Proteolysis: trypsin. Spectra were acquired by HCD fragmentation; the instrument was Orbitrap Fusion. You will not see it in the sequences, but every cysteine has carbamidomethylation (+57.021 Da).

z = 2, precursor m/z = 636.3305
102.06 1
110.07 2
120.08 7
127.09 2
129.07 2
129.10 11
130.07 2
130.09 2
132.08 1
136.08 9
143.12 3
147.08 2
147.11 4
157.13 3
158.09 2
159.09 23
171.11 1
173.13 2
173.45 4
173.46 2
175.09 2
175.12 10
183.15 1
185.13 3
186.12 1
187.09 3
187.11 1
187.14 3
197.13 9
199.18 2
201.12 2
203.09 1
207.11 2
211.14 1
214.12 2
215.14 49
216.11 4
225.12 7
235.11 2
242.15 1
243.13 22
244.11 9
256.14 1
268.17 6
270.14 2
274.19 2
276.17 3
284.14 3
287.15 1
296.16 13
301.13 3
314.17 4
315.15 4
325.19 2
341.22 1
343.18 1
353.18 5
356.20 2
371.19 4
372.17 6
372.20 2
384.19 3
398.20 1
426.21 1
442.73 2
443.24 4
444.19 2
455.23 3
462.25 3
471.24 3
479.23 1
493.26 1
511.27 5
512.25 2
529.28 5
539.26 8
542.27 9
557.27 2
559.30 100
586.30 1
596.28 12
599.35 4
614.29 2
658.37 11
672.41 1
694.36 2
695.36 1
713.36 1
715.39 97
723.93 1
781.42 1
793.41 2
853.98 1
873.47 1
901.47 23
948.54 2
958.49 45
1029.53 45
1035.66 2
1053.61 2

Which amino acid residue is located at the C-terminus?
Arginine [R].

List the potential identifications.
ELAGWGVPWTR
Reliability: very high, 99%

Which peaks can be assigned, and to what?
[(102.06, "a1"), (129.07, "int. AG"), (157.13, "int. LA-CO"), (158.09, "y1-NH3"), (159.09, "immonium W"), (175.12, "y1"), (185.13, "int. LA"), (197.13, "int. VP"), (215.14, "a2"), (216.11, "int. GW-CO"), (225.12, "b2-H2O"), (242.15, "int. LAG"), (243.13, "b2"), (244.11, "int. GW"), (256.14, "int. PW-CO"), (276.17, "y2"), (284.14, "int. PW"), (296.16, "b3-H2O"), (301.13, "int. GWG"), (314.17, "b3"), (315.15, "int. AGW"), (343.18, "int. WGV"), (353.18, "b4-H2O"), (371.19, "b4"), (372.17, "int. AGWG"), (442.73, "y7-NH3++"), (462.25, "y3"), (471.24, "y8-NH3++"), (529.28, "a5"), (539.26, "b5-H2O"), (542.27, "y4-NH3"), (557.27, "b5"), (559.30, "y4"), (586.30, "a6"), (596.28, "b6-H2O"), (614.29, "b6"), (658.37, "y5"), (695.36, "b7-H2O"), (713.36, "b7"), (715.39, "y6"), (901.47, "y7"), (958.49, "y8"), (1029.53, "y9")]

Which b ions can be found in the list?
b2, b3, b4, b5, b6 and b7.

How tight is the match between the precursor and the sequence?
We calculate m/z 636.3302, so the error is +0.5 ppm.

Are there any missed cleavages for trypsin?
None present.